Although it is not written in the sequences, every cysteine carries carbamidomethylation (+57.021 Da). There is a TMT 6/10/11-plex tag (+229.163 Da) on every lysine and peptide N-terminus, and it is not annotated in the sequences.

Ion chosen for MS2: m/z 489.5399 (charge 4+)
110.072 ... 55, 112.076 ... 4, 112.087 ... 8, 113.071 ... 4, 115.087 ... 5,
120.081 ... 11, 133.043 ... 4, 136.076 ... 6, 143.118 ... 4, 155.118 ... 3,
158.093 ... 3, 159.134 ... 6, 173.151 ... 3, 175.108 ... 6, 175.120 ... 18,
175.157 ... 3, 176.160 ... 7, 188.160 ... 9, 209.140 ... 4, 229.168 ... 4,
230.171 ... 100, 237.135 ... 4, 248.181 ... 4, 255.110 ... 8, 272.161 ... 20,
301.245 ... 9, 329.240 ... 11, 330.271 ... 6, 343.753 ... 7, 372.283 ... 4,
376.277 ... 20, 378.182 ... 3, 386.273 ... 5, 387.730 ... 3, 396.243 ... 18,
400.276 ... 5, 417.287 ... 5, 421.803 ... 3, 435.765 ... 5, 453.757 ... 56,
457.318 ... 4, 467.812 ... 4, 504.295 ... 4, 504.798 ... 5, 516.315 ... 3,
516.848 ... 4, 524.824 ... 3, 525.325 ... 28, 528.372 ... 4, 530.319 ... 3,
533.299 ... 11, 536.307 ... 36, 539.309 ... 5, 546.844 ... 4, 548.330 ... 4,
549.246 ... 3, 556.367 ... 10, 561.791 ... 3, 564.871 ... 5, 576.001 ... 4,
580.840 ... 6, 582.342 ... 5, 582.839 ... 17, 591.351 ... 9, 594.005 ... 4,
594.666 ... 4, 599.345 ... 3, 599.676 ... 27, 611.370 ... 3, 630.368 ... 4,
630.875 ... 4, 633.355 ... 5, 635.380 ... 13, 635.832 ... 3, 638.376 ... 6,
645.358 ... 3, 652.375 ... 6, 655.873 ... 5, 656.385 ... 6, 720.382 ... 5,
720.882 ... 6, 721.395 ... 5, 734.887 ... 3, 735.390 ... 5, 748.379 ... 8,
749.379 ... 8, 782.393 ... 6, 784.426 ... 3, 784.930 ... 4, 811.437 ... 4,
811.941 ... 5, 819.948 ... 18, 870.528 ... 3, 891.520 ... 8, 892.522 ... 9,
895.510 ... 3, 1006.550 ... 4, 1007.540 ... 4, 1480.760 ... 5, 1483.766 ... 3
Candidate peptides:
1. VKFTDDRVCK	almost certain, 99%
Modified residues: only the fixed ones
Theoretical neutral mass: 1954.1279 Da
Precursor error: +1.3 ppm
Explained intensity: 42%
From protein: Putative RNA-binding protein Luc7-like 1 (Luc7l, Q9CYI4)
Residues: 28-37
Neutral mass: 1954.130 Da
Residues the ladder does not order: none
What each peak is: {"376.277": "y1", "536.307": "y2", "635.380": "y3", "396.243": "y4²⁺", "453.757": "y5²⁺", "561.791": "y7²⁺", "329.240": "b1", "343.753": "b2²⁺", "417.287": "b3²⁺", "467.812": "b4²⁺", "525.325": "b5²⁺", "582.839": "b6²⁺", "387.730": "y4-NH3²⁺", "516.315": "b5-H2O²⁺", "652.375": "b7-NH3²⁺", "301.245": "a1", "112.087": "Imm-R-NH3", "120.081": "Imm-F", "133.043": "Imm-C(cam)", "230.171": "tag ion"}

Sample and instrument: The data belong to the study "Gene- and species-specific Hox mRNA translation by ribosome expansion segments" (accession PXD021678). Organism: Mus musculus. The sample: strain: C3H/10T1/2; material: cell lysate; extract: 4xS1m aptamer RNA pulldown, RNase A eluate. enzyme=trypsin. The measurements used LTQ Orbitrap Elite as the mass spectrometer and HCD for fragmentation.